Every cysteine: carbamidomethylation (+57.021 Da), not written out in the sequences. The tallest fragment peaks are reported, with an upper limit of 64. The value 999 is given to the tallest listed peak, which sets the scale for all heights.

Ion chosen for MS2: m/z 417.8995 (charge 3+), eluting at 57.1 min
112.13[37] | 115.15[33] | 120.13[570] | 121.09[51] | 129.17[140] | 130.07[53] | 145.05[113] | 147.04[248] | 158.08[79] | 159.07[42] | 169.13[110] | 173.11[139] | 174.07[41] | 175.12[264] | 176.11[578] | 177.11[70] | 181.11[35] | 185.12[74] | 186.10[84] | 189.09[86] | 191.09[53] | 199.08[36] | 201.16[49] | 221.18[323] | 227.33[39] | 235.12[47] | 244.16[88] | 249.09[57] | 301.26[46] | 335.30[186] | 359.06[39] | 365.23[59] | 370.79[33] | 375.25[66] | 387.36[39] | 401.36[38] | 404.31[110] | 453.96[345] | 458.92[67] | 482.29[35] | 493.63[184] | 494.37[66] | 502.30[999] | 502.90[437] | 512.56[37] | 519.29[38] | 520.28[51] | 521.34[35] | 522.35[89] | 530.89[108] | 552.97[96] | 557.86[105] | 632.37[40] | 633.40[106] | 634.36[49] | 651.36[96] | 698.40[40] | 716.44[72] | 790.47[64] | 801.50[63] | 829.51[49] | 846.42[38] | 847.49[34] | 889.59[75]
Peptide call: FTPVREFSLR (high)
Modified residues: none
Mass error: -0.4 ppm
Explained intensity: 46%
Backbone bonds with an ion: 8 of 9
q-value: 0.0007
Peak assignments: 175.12 -> y1+, 375.25 -> y3+, 522.35 -> y4+, 651.36 -> y5+, 404.31 -> y6++, 453.96 -> y7++, 502.30 -> y8++, 335.30 -> y8+++, 552.97 -> y9++, 249.09 -> b2+, 301.26 -> b5++, 158.08 -> y1-NH3+, 633.40 -> y5-H2O+, 221.18 -> a2+, 120.13 -> imm. F, 634.36 -> y5-H2O+ iso1

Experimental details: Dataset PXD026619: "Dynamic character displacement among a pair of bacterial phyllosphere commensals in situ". Organisms in this study: Rhizobium sp. Leaf68 and Sphingomonas sp. Leaf257. The protease used was trypsin. Setup: Orbitrap Fusion, HCD. Fragment tolerance: 0.5 m/z.